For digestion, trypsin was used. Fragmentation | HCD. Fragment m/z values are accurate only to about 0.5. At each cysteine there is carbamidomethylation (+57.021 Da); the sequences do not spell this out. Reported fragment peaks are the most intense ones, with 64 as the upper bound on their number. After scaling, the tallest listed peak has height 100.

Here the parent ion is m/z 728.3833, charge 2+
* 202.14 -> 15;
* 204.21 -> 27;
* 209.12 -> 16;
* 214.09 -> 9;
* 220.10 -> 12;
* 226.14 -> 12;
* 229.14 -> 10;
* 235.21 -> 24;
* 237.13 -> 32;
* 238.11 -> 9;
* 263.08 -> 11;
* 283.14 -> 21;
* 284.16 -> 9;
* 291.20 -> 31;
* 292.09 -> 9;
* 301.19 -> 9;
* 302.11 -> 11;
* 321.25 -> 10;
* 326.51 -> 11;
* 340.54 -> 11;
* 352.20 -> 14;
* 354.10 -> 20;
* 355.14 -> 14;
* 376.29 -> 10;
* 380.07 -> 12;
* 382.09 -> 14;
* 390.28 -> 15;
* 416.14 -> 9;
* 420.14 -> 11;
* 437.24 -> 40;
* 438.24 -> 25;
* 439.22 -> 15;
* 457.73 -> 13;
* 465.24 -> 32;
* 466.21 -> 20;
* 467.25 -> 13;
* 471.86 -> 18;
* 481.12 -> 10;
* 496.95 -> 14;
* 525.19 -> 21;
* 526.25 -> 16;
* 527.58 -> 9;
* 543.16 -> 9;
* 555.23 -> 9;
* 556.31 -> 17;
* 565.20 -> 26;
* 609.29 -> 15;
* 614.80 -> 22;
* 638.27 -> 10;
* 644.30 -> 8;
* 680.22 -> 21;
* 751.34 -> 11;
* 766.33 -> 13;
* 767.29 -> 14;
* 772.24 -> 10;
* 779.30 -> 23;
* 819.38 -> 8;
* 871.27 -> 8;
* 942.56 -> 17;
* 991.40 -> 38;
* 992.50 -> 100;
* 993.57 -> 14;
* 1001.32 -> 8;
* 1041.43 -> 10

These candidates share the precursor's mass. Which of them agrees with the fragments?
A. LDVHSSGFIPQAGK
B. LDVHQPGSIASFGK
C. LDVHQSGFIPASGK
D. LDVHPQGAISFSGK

D, that is, LDVHPQGAISFSGK.

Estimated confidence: very strong
Annotated peaks:
- 204.21: y2+
- 229.14: b2+
- 291.20: y3+
- 437.24: a4+
- 465.24: b4+
- 525.19: y5+
- 638.27: y6+
- 766.33: y8+
- 991.40: y10+
- 1001.32: b10-NH3+